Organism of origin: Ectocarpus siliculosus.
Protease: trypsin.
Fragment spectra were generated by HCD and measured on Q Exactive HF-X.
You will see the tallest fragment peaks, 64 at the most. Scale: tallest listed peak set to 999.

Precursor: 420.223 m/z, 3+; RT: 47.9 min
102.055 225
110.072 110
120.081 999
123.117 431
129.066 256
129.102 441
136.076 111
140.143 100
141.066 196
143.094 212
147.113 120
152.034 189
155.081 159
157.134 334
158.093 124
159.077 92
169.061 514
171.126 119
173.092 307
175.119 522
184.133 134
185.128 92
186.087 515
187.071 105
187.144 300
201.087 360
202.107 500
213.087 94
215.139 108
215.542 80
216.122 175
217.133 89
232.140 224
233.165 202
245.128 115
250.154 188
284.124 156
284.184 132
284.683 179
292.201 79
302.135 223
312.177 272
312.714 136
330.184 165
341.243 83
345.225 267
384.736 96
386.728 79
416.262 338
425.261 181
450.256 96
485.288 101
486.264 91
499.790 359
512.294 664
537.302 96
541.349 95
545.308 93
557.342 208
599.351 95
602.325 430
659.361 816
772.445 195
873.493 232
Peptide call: GQAETLFSLHR
Certainty: confident
Share of listed intensity explained: 40% | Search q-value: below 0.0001 | Protein: Plastid lipid-associated protein/fibrillin conserved domain-containing protein (Esi_0077_0002, D8LSU5) | Residues: 116-126 | Observed mass: 1257.647 Da
Marked peaks: 102.055: Imm-E, 110.072: Imm-H, 120.081: Imm-F, 158.093: a(2), 169.061: b(2)-NH3, 175.119: y(1), 186.087: b(2), 284.124: internal-AET-H2O, 302.135: internal-AET, 312.177: y(2), 330.184: y(5) 2+, 386.728: y(6) 2+, 425.261: y(3), 512.294: y(4), 659.361: y(5), 772.445: y(6), 873.493: y(7)